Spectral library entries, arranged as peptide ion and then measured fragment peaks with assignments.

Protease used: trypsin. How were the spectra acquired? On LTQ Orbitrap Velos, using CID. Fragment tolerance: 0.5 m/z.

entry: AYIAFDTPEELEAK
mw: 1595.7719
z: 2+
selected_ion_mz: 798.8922
mz: [1450.68, 1379.69, 1362.57, 1250.56, 1249.54, 1231.53, 1228.62, 1178.53, 1160.47, 1157.62, 1137.48, 1099.45, 1098.47, 1097.46, 1075.58, 1039.58, 1032.13, 1031.42, 1017.74, 1013.46, 976.75, 961.23, 941.48, 940.23, 927.47, 926.40, 925.66, 916.40, 879.49, 815.39, 789.50, 782.34, 781.43, 780.58, 777.56, 776.61, 771.53, 767.37, 766.53, 764.39, 763.29, 758.09, 754.50, 735.35, 699.39, 685.78, 681.67, 672.76, 663.17, 637.61, 625.36, 624.32, 623.31, 616.25, 589.48, 566.28, 538.30, 521.24, 480.26, 460.35, 453.23, 419.14, 348.12, 347.16]
intensity: [5, 12, 7, 12, 63, 14, 5, 84, 20, 5, 7, 19, 49, 24, 9, 6, 7, 100, 7, 25, 5, 5, 6, 6, 7, 9, 5, 62, 5, 79, 13, 42, 10, 24, 5, 7, 6, 5, 14, 8, 5, 6, 5, 22, 8, 6, 47, 19, 5, 12, 4, 5, 7, 7, 8, 22, 13, 7, 10, 8, 7, 19, 20, 7]
ann: ["b(13)+", "b(12)+", null, null, "y(11)+", "y(11)-H2O+", null, "y(10)+", "y(10)-H2O+", null, "b(10)+", null, null, null, null, null, null, "y(9)+", null, "y(9)-H2O+", null, null, null, null, null, null, null, "y(8)+", "b(8)+", "y(7)+", null, "b(7)+", null, null, null, null, null, null, null, "b(7)-H2O+", "y(13)++", null, null, null, null, null, "y(12)++", "y(12)-H2O++", "b(6)-H2O+", null, null, null, null, "y(11)-H2O++", "y(5)+ or y(10)++", "b(5)+", "a(5)+", null, null, "y(4)+", null, "b(4)+", "b(3)+", "y(3)+"]
How sure: 0.99

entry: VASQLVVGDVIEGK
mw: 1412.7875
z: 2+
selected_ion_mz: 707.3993
mz: [1243.61, 1210.53, 1111.50, 1099.50, 1081.55, 1029.51, 1028.52, 1013.47, 1012.46, 996.55, 968.40, 955.36, 916.46, 915.45, 857.42, 856.40, 830.42, 817.41, 816.38, 787.38, 786.36, 768.38, 754.43, 744.37, 743.36, 731.42, 726.38, 718.36, 717.32, 698.42, 697.48, 690.43, 689.51, 683.35, 680.39, 679.34, 671.36, 660.37, 653.33, 635.32, 629.32, 628.32, 622.40, 613.46, 598.33, 584.18, 581.32, 580.31, 569.50, 563.31, 558.33, 545.31, 540.25, 522.23, 509.26, 499.28, 482.24, 481.17, 446.23, 428.30, 400.20, 333.12, 315.10, 303.12]
intensity: [6, 9, 13, 10, 12, 7, 30, 6, 16, 6, 7, 10, 20, 69, 16, 58, 6, 23, 100, 5, 23, 7, 7, 10, 50, 5, 5, 14, 70, 10, 16, 5, 30, 5, 13, 18, 13, 18, 14, 7, 17, 69, 17, 19, 33, 8, 8, 14, 7, 5, 7, 9, 21, 13, 5, 22, 9, 9, 10, 5, 5, 7, 8, 12]
ann: ["y(12)+", "b(12)+", null, null, "b(11)+", "y(10)+ isotope", "y(10)+", null, null, null, "b(10)+", null, "y(9)+ isotope", "y(9)+", null, null, null, "y(8)+ isotope", "y(8)+", null, null, null, "b(8)+", null, null, null, "a(8)+", "y(7)+ isotope", "y(7)+", null, "b(7)+", null, null, null, null, "b(7)-H2O+", null, "y(6)+", null, null, null, null, "y(12)++", "y(12)-H2O++", "b(6)+", null, null, "b(6)-H2O+", null, null, null, "y(5)+", null, null, null, "b(5)+", "b(5)-NH3+", "b(5)-H2O+", "y(4)+", "y(4)-H2O+", null, "y(3)+", "y(3)-H2O+", null]
How sure: 0.99